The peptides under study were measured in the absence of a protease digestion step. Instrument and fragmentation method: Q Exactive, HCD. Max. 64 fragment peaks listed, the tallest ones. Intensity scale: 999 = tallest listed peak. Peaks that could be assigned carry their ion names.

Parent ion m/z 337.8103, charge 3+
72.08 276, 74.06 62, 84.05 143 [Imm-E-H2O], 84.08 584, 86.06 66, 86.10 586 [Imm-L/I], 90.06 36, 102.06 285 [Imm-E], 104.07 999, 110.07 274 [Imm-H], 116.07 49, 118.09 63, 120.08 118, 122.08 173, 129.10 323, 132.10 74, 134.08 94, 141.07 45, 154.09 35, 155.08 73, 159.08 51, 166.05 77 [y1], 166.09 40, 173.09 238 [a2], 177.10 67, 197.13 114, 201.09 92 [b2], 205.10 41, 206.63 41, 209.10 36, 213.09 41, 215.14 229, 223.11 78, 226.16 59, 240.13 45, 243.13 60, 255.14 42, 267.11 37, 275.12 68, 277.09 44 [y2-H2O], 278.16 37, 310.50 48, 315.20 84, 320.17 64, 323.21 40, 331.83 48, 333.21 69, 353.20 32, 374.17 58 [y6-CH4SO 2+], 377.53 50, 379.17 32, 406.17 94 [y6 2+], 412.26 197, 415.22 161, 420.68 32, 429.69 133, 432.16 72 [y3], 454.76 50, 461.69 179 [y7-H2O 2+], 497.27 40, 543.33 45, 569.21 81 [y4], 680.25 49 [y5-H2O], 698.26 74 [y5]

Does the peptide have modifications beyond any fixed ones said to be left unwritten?
Yes. Present: oxidation on M8.

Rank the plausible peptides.
AEIEHHEM[Oxidation]
P(correct): 99%